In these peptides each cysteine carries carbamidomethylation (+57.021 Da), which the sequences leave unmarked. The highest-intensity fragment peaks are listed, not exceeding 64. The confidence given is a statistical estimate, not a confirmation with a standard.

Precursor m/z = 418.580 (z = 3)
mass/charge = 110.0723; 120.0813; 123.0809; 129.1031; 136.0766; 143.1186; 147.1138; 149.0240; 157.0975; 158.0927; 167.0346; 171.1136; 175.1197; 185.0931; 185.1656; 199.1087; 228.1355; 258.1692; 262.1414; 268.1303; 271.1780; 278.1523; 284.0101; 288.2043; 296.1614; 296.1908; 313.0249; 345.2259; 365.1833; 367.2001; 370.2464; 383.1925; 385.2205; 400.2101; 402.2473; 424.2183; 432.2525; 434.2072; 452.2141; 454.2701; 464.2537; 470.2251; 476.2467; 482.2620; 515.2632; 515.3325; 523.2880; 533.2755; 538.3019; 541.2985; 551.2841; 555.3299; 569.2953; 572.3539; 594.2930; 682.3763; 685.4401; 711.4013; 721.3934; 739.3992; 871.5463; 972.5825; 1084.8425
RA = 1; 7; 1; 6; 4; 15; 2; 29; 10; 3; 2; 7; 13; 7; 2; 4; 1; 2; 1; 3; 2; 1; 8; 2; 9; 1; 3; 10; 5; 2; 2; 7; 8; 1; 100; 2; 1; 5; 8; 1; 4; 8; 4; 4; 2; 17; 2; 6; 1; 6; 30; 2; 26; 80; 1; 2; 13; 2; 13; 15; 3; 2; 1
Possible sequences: {"SPPTSVLGLGGLR": "99%"}
Elemental formula: C55H96N16O17
Intensity explained: 80%
Source protein: Dual specificity protein phosphatase 7 (DUSP7, Q16829)
Taxon: Homo sapiens
Measured neutral mass: 1252.718 Da
Order not shown by the fragments: S1-P2
Interpreted peaks: 402.2473 y4 | 572.3539 y6 | 551.2841 b6-H2O | 569.2953 b6 | 515.3325 y5 | 739.3992 b8 | 143.1186 internal LG-CO | 685.4401 y7 | 721.3934 b8-H2O | 175.1197 y1 | 157.0975 a2 | 345.2259 y3 | 296.1614 internal PPT | 452.2141 b5-H2O | 385.2205 y4-NH3 | 470.2251 b5 | 171.1136 internal LG | 383.1925 b4 | 185.0931 b2 | 541.2985 a6 | 365.1833 b4-H2O | 482.2620 internal PPTSV | 199.1087 internal PT | 158.0927 y1-NH3 | 871.5463 y9 | 555.3299 y6-NH3 | 258.1692 y5++ | 288.2043 y2 | 711.4013 a8 | 972.5825 y10 | 271.1780 y2-NH3 | 682.3763 b7 | 228.1355 internal GLG | 278.1523 internal PPT-H2O

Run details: Sample species: Homo sapiens. Spectra were acquired by HCD fragmentation.